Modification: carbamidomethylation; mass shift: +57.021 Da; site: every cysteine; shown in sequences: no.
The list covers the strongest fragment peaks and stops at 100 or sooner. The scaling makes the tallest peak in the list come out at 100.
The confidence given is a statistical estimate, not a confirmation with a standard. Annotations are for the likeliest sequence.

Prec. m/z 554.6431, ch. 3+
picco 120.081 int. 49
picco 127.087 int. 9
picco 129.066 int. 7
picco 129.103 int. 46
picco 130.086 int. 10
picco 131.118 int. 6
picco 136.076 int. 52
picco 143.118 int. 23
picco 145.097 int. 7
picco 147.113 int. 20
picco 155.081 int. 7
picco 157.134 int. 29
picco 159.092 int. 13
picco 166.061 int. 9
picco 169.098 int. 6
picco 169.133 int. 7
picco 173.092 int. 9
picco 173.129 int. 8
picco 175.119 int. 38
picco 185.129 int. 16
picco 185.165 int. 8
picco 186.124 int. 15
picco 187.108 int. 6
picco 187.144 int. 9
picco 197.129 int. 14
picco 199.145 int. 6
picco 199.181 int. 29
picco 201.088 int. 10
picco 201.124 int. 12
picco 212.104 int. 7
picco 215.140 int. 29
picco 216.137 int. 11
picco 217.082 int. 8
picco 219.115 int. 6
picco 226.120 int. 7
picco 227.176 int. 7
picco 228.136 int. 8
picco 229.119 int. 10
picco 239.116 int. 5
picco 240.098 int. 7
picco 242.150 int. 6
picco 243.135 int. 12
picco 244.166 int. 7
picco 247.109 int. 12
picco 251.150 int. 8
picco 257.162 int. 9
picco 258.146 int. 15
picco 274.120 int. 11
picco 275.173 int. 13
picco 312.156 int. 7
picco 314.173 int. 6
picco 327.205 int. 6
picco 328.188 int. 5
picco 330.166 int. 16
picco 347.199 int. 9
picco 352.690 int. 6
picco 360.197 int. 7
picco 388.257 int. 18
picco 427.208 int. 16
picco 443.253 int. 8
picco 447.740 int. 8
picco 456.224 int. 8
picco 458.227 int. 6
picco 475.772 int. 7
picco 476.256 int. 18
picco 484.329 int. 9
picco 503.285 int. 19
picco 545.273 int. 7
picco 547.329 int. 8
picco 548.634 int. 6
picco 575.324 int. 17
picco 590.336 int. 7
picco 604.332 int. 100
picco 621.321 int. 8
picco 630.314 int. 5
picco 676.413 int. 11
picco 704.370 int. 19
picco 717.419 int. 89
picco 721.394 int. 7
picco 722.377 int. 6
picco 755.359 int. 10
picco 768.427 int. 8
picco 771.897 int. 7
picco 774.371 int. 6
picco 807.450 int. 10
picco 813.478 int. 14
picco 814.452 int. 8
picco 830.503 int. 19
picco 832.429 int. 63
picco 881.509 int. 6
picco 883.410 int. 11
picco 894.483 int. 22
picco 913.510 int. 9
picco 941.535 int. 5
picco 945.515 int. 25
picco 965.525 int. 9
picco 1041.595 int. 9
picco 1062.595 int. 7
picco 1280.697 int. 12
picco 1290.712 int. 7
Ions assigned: y1 147.113, y2 275.173, y3 388.257, y4 503.285, y5 604.332, y6 717.419, y7 830.503, b2 216.137, b4 476.256, b5 575.324, b6 704.370, b6^2+ 352.690, b7 832.429, b8 945.515, y1-18 129.103, y1-17 130.086, y2-18 257.162, y2-17 258.146, y7-17 813.478, y8-17 941.535, b7-64 768.427, b8-64 881.509, a5 547.329, int(LTD-18) 312.156, int(LTD) 330.166, int(LM[+15.9949]V) 360.197, int(ILTD) 443.253, int(TDLQ) 458.227
Proposed sequence: SKLM[+15.9949]VEQILTDLQK
Probability correct: 99%
Modified residues: oxidation on M4
Elemental formula: C72H128N18O24S
Error: +0.3 ppm
Measured neutral mass: 1660.907 Da
Residues whose order the peaks leave open: S1-K2, L3-M4

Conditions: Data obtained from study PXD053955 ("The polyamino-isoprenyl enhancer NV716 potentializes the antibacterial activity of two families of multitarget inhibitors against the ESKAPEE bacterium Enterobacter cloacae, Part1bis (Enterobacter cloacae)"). The sample was sourced from Enterobacter cloacae. Sample conditions: strain: ATCC 23355; material: cell lysate; extract: streptavidin enrichment of click-labelled proteins. Cleavage enzyme: trypsin. Mass spectrometer: Q Exactive Plus. Processing: isotope clusters collapsed and converted to charge 1; other peaks left as measured.